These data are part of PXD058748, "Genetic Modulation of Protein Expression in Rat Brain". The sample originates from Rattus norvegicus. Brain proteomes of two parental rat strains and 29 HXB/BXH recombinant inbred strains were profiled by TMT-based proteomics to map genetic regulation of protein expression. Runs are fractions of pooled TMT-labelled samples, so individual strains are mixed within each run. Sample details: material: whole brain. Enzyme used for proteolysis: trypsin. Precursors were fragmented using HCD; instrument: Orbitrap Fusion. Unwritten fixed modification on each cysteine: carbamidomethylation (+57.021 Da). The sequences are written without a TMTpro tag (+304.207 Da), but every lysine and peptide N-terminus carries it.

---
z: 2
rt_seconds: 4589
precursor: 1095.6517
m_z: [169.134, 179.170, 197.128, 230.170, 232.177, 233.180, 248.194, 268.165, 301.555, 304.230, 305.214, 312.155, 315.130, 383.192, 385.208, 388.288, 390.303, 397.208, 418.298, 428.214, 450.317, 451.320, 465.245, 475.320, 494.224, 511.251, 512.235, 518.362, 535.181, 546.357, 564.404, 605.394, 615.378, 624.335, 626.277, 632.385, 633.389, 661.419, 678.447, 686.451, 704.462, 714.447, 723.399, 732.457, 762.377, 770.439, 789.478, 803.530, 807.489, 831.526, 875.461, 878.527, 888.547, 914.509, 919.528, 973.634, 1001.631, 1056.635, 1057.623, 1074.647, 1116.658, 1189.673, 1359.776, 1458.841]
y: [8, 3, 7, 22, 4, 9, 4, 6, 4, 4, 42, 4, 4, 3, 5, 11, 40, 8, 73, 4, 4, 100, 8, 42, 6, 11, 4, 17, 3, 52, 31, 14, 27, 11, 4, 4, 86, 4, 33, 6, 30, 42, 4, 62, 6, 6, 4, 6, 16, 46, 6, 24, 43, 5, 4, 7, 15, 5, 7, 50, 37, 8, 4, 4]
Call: LGASVVGIDPVAENIK
Match confidence: 99%
Close rivals: n/a
PTMs: only the fixed ones | Monoisotopic mass: 2189.2917 Da | Explained intensity: 89% | Protein match: Ubiquinone biosynthesis O-methyltransferase, mitochondrial (Coq3, Q63159) | Species: Rattus norvegicus
Ions assigned:
451.320 y(1)
564.404 y(2)
678.447 y(3)
807.489 y(4)
878.527 y(5)
1074.647 y(7)
1189.673 y(8)
1359.776 y(10)
1458.841 y(11)
418.298 b(1)
475.320 b(2)
546.357 b(3)
633.389 b(4)
732.457 b(5)
831.526 b(6)
888.547 b(7)
1001.631 b(8)
1116.658 b(9)
661.419 y(3)-NH3
789.478 y(4)-H2O
1056.635 y(7)-H2O
1057.623 y(7)-NH3
615.378 b(4)-H2O
714.447 b(5)-H2O
390.303 a(1)
518.362 a(3)
605.394 a(4)
704.462 a(5)
803.530 a(6)
973.634 a(8)
169.134 internal PV-CO
197.128 internal PV
268.165 internal PVA
312.155 internal DPV
315.130 internal AEN
383.192 internal GIDP
385.208 internal VGID
397.208 internal PVAE
428.214 internal AENI
511.251 internal PVAEN
624.335 internal PVAENI
305.214 cleaved tag